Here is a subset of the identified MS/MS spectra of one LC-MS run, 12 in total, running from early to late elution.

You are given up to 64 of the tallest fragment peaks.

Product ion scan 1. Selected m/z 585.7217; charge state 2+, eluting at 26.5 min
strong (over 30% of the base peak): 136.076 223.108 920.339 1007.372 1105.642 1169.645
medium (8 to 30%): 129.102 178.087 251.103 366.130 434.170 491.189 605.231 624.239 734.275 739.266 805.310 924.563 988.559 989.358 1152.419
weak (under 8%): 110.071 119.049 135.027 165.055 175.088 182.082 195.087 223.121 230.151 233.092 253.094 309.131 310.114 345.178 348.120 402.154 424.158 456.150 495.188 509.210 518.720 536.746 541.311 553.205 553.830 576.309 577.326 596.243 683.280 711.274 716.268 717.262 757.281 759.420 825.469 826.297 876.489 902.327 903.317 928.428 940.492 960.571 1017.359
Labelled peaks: y1 = 182.082, y3 = 434.170, y4 = 491.189, y5 = 605.231, y6 = 734.275, y7 = 805.310, y8 = 920.339, y9 = 1007.372, b2 = 251.103, b3 = 366.130, b9 = 989.358, b9 2+ = 495.188, y6-H2O = 716.268, y8-H2O = 902.327, y8-NH3 = 903.317, b2-H2O = 233.092, b3-H2O = 348.120, a2 = 223.108, GH internal = 195.087, HD internal = 253.094, NGH internal = 309.131, GHD internal = 310.114, NGHD internal = 424.158, imm. H = 110.071, imm. Y = 136.076
Matches:
1) YSDAENGHDY [99%]
Mass error: +2.3 ppm
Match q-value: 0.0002

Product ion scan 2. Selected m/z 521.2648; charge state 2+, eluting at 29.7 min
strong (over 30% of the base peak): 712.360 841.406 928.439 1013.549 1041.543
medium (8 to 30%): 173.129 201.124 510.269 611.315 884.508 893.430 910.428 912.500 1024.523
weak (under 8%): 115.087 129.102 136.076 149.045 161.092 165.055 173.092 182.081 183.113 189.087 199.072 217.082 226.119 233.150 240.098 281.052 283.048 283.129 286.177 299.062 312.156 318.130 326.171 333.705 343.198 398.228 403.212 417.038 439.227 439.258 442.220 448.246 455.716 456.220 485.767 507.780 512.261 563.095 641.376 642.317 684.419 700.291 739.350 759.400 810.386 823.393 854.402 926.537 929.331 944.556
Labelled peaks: y1 = 182.081, y2 = 283.129, y3 = 439.227, y4 = 510.269, y5 = 611.315, y6 = 712.360, y7 = 841.406, y8 = 928.439, b2 = 201.124, b7 = 759.400, y7-H2O = 823.393, y8-H2O = 910.428, y8-H2O 2+ = 455.716, b2-H2O = 183.113, b3-H2O = 312.156, a2 = 173.129, p-H2O 2+ = 512.261, TA internal = 173.092, SE-CO internal = 189.087, SE-H2O internal = 199.072, SE internal = 217.082, SET internal = 318.130, imm. Y = 136.076
Matches:
1) ISETTARTY [99%]
Mass error: +1.2 ppm
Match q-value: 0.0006

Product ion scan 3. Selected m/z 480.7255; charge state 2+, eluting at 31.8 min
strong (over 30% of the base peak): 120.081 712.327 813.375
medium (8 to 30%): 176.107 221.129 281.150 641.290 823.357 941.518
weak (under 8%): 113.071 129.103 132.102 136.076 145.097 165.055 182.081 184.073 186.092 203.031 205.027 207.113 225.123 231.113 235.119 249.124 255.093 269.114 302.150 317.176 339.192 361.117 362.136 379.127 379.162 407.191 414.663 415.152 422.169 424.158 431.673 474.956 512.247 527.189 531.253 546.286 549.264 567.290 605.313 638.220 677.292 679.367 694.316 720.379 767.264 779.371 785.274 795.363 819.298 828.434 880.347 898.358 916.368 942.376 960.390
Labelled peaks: y1 = 182.081, y2 = 269.114, y4 = 512.247, y5 = 641.290, y6 = 712.327, y7 = 813.375, y7 2+ = 407.191, b2 = 249.124, b7 = 779.371, y6-H2O = 694.316, y7-H2O = 795.363, b2-H2O = 231.113, b3-H2O = 302.150, a2 = 221.129, imm. F = 120.081, imm. Y = 136.076
Matches:
1) FTAERSSY [99%]
Mass error: +1.7 ppm
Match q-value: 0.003

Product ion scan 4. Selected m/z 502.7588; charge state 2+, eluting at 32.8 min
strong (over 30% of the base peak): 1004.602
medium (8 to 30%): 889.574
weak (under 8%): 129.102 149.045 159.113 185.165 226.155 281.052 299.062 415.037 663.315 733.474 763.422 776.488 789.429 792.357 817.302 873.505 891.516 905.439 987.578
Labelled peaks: y6 = 663.315, y7 = 792.357, y8 = 905.439, a2 = 185.165
Matches:
1) VLESSNPKM [90%]
Mass error: +2.2 ppm
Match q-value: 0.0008

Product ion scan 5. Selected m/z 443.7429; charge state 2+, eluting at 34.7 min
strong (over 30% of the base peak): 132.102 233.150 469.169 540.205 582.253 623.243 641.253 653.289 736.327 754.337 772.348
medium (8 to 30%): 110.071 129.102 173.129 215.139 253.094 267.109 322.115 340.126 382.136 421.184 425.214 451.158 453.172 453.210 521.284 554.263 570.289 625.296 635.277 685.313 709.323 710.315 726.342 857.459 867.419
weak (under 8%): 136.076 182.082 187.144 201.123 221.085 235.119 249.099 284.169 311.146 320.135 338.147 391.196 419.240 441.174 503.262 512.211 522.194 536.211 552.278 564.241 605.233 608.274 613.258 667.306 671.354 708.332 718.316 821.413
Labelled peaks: y1 = 182.082, y4 = 503.262, y6 = 671.354, b5 = 521.284, imm. H = 110.071, imm. Y = 136.076
Matches:
1) SKAPHLAY [90%]
Mass error: +0.4 ppm
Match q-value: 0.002

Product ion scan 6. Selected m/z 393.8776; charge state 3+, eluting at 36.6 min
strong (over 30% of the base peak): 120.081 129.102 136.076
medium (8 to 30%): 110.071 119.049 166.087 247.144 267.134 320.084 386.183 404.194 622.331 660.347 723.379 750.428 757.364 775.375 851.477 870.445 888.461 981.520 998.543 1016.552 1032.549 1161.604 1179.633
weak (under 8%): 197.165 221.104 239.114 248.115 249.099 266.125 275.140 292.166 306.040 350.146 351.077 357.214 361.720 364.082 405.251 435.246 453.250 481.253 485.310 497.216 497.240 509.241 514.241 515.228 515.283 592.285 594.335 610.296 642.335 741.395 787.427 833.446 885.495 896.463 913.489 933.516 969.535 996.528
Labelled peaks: y1 = 166.087, y2 = 267.134, y3 = 404.194, y5 = 660.347, y6 = 775.375, y7 = 888.461, y8 = 1016.552, b2 = 292.166, b3 = 405.251, b7 = 913.489, y3-H2O = 386.183, y4-H2O = 514.241, y4-NH3 = 515.228, y5-H2O = 642.335, y6-H2O = 757.364, y7-H2O = 870.445, y8-H2O = 998.543, b2-NH3 = 275.140, b7-NH3 = 896.463, b8-H2O = 996.528, a7 = 885.495, HT-H2O internal = 221.104, HT internal = 239.114, QH internal = 266.125, KLD internal = 357.214, KLDK internal = 485.310, imm. H = 110.071, imm. F = 120.081, imm. Y = 136.076
Matches:
1) YKLDKQHTF [99%]
Mass error: +2.2 ppm
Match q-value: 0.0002

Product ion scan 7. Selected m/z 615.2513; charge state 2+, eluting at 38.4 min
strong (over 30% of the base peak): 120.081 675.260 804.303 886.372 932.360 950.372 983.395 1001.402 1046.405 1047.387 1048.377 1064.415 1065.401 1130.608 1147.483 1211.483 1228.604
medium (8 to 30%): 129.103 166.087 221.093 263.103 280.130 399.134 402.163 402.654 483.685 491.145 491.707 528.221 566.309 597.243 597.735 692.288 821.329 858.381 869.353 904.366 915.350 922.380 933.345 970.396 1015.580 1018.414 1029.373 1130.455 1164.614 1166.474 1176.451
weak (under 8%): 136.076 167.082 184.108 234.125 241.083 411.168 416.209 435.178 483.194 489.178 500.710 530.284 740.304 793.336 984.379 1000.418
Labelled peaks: y1 = 166.087, y2 = 280.130, y7 = 970.396, b3 = 416.209, b5 = 692.288, b6 = 821.329, b6 2+ = 411.168, b7 = 950.372, b8 = 1064.415, y2-NH3 = 263.103, b4-NH3 = 528.221, b5-NH3 = 675.260, b6-NH3 = 804.303, b6-H2O 2+ = 402.163, b6-NH3 2+ = 402.654, b7-CH4SO = 886.372, b7-H2O = 932.360, b7-NH3 = 933.345, b8-CH4SO = 1000.418, b8-H2O = 1046.405, b8-NH3 = 1047.387, a6 = 793.336, a7 = 922.380, imm. F = 120.081
Matches:
1) QMREM(ox)EENF [99%]
Mass error: +2.3 ppm
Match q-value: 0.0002

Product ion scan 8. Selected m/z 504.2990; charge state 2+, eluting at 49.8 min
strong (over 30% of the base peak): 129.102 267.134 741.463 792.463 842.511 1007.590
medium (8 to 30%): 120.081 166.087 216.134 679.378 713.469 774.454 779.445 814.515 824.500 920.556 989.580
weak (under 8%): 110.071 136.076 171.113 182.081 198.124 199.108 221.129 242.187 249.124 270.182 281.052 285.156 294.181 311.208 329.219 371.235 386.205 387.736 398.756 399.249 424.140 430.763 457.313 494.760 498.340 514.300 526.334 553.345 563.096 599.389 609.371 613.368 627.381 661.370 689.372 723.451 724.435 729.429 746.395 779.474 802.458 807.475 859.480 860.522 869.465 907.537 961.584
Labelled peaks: y1 = 166.087, y2 = 267.134, y6 = 679.378, y7 = 792.463, y8 = 920.556, b2 = 216.134, b3 = 329.219, b4 = 457.313, b7 = 741.463, b7 2+ = 371.235, b8 = 842.511, y2-H2O = 249.124, y6-H2O = 661.370, y7-H2O = 774.454, b2-H2O = 198.124, b2-NH3 = 199.108, b3-H2O = 311.208, b5-H2O = 553.345, b7-H2O = 723.451, b7-NH3 = 724.435, b8-H2O = 824.500, a7 = 713.469, a8 = 814.515, p = 1007.590, GL internal = 171.113, KL internal = 242.187, NGL internal = 285.156, NGLT internal = 386.205, imm. F = 120.081
Matches:
1) SKLKNGLTF [99%]
Mass error: +2.3 ppm
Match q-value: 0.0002

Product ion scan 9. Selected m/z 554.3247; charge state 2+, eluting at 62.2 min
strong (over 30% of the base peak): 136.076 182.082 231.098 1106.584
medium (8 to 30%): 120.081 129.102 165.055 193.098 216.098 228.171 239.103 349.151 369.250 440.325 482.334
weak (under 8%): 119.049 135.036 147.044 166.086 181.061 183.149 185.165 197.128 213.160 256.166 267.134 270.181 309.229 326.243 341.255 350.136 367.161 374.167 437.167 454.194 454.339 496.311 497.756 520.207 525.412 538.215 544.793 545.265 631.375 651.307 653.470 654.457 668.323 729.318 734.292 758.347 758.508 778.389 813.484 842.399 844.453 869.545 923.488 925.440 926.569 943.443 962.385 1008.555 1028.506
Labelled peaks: y1 = 182.082, y2 = 239.103, y3 = 367.161, y4 = 454.194, y6 = 668.323, b2 = 228.171, b4 = 440.325, b6 = 654.457, b8 = 869.545, b9 = 926.569, y3-H2O = 349.151, y3-NH3 = 350.136, y4-NH3 = 437.167, y5-NH3 = 538.215, y6-NH3 = 651.307, b3-H2O = 309.229, VLI internal = 326.243, KVL internal = 341.255, TSQG internal = 374.167, KVLI internal = 454.339, imm. Y = 136.076
Matches:
1) VKVLITSQGY [99%]
Mass error: +1.2 ppm
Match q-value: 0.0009

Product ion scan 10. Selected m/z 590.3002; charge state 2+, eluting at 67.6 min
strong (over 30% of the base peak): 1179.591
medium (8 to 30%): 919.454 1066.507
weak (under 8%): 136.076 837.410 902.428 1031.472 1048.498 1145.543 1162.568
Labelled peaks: y7 = 837.410, b7 = 919.454, b8 = 1048.498, b7-NH3 = 902.428, b8-NH3 = 1031.472, p = 1179.591
Matches:
1) WRFARSDEL [90%]
Mass error: +2.2 ppm
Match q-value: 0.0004

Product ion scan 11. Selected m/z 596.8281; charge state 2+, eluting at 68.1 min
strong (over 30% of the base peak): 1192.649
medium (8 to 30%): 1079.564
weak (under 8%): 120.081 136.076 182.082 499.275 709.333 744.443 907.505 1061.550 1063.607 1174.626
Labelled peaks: y6 = 744.443, y7 = 907.505, y8 = 1063.607, b5 = 709.333, b8 = 1061.550, p = 1192.649, imm. Y = 136.076
Matches:
1) ERYPYPVRL [90%]
Mass error: +1.3 ppm
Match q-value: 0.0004

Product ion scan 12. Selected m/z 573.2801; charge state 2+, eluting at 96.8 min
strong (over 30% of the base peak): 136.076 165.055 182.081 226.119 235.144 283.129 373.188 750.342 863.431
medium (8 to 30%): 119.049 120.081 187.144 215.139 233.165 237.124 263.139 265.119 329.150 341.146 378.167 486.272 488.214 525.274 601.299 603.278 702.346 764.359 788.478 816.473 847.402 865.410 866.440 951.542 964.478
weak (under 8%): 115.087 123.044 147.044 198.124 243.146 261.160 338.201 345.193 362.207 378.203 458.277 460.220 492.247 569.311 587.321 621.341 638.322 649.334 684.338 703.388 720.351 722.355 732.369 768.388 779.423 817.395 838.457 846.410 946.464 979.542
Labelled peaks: y1 = 182.081, y2 = 283.129, y6 = 768.388, b2 = 263.139, b3 = 378.167, b5 = 603.278, b6 = 750.342, b7 = 863.431, b8 = 964.478, y2-H2O = 265.119, y3-H2O = 378.203, y4-H2O = 525.274, y7-H2O = 865.410, b7-NH3 = 846.410, b8-H2O = 946.464, a2 = 235.144, a6 = 722.355, LT-CO internal = 187.144, PQ-CO internal = 198.124, LT internal = 215.139, PQ internal = 226.119, FL-CO internal = 233.165, FL internal = 261.160, DPQ internal = 341.146, FLT internal = 362.207, PQF internal = 373.188, PQFL internal = 486.272, DPQF internal = 488.214, PQFLT internal = 587.321, imm. F = 120.081, imm. Y = 136.076
Matches:
1) YVDPQFLTY [99%]
Mass error: +1.4 ppm
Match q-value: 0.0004

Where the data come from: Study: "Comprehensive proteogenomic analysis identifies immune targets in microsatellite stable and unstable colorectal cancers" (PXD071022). Sample source (organism): Homo sapiens. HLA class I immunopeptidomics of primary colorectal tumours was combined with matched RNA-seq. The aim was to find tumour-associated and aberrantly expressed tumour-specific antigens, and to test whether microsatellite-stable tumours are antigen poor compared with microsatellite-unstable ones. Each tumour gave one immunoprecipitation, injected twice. Sample details: material: primary tumor tissue (colon); clinical group: colorectal adenocarcinoma; extract: HLA class I peptides (W6/32 immunoprecipitation). Enzyme field: none; sample not digested. The mass spectrometer used for acquisition was Orbitrap Ascend.